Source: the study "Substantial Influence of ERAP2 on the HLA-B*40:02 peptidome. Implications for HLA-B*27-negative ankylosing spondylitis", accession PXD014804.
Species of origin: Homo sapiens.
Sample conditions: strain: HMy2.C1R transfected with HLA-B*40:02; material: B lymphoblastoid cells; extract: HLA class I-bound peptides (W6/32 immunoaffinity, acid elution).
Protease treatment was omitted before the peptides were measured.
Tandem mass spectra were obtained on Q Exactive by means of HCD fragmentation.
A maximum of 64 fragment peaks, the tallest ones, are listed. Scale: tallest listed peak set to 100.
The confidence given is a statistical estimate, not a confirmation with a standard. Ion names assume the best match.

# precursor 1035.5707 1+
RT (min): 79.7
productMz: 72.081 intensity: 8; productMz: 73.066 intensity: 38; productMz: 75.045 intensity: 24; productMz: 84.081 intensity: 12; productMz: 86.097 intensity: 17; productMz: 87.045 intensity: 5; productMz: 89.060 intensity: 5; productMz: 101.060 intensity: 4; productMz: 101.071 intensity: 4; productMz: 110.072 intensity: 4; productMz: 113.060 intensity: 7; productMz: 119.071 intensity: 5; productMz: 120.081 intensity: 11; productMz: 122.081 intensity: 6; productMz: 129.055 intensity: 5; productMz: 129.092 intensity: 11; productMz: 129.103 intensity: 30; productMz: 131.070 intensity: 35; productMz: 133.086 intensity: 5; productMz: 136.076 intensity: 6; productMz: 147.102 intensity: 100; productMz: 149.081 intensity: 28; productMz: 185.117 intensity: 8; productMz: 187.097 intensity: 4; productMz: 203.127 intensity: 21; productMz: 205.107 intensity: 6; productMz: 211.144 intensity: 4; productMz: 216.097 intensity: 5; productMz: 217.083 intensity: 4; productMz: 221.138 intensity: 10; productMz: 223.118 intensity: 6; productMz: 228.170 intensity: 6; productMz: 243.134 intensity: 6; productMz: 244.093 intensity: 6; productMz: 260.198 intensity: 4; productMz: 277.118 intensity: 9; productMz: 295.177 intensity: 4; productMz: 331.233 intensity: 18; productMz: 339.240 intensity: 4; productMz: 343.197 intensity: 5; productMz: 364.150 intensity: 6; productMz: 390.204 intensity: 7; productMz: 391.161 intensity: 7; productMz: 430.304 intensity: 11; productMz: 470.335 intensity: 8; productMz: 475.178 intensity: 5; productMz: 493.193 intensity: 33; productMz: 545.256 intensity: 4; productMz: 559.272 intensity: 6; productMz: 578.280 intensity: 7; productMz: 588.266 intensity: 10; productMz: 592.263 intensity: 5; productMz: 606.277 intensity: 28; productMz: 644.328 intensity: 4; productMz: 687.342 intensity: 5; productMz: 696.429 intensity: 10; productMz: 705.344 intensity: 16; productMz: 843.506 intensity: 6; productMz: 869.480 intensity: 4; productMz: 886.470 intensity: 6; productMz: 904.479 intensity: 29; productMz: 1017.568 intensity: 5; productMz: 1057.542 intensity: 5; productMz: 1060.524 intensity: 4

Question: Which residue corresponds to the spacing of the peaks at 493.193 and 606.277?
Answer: gap=113.084; residue=leucine or isoleucine (L/I); residue mass=113.084

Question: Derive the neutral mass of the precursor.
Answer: Result 1034.563 Da; calc: (m/z − 1.00728) × 1.

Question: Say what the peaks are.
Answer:
72.081,imm(V)
84.081,imm(K-NH3)
86.097,imm(L/I)
120.081,imm(F)
217.083,b_2
331.233,y_3
364.150,b_3
390.204,FEI internal
430.304,y_4
475.178,b_4-H2O
493.193,b_4
578.280,a_5
588.266,b_5-H2O
606.277,b_5
687.342,b_6-H2O
705.344,b_6
886.470,b_8-H2O
904.479,b_8
1017.568,precursor-H2O

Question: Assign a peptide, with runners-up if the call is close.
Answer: SEFEIVKAI 99%

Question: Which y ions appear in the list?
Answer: y3 and y4.

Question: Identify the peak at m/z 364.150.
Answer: At m/z 364.150: b_3, corresponding to the first 3 residues (SEF), charge 1+.

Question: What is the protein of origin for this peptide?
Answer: Alpha-centractin (ACTR1A, P61163), residues 209 to 217.